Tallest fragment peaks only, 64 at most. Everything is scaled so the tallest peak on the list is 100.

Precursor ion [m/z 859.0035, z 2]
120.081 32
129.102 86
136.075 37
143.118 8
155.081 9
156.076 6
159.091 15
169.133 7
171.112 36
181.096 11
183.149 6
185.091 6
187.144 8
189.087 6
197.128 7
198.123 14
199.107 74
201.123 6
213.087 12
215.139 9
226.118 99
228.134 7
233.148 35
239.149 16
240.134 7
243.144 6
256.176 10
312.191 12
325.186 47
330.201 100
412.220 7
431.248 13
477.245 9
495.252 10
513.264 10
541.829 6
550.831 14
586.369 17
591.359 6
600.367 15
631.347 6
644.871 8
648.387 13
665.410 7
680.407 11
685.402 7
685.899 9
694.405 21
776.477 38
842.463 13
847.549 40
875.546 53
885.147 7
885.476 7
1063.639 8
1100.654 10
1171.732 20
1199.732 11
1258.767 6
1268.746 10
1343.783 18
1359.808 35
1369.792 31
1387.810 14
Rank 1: VRYTKKVPQVSTPTL (prob. 99%)
Mods: none | Chemical formula: C78H133N21O22 | Calculated monoisotopic mass: 1715.9934 Da | Cleavages seen: 9 of 14 | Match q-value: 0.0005 | Protein: Albumin (ALB, P02768) | Residues: 433-447 | Protein's organism: Homo sapiens | Precursor neutral mass: 1715.992 Da | Stretches of unproven order: V1-R2, Y3-K5, P8-Q9, T14-L15
Fragment assignments: 136.075 Y immonium, 169.133 VP-CO internal, 171.112 TP-CO internal, 181.096 TP-H2O internal, 189.087 ST internal, 197.128 VP internal, 198.123 PQ-CO internal, 199.107 TP internal, 215.139 y(2)-H2O, 226.118 PQ internal, 228.134 QV internal, 233.148 y(2), 239.149 b(2)-NH3, 256.176 b(2), 312.191 y(3)-H2O, 325.186 VPQ internal, 330.201 y(3), 412.220 PQVS internal, 431.248 y(4), 513.264 PQVST internal, 541.829 b(9)-H2O^2, 550.831 b(9)^2, 591.359 b(10)-H2O^2, 600.367 b(10)^2, 631.347 b(5)-NH3, 648.387 b(5), 685.402 b(12)-H2O^2, 685.899 b(12)-NH3^2, 694.405 b(12)^2, 776.477 b(6), 842.463 y(8), 847.549 a(7), 875.546 b(7), 1100.654 b(9), 1171.732 a(10), 1199.732 b(10), 1268.746 b(11)-H2O, 1359.808 a(12), 1369.792 b(12)-H2O, 1387.810 b(12)

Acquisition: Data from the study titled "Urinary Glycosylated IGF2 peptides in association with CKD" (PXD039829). Species sampled: Homo sapiens. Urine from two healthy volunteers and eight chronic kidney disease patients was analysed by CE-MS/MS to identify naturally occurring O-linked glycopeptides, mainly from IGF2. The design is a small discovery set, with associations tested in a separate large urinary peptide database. Sample conditions: material: urine; method: CE-MS/MS, Orbitrap Velos, positive mode, HCD. These are peptides measured without any protease digest.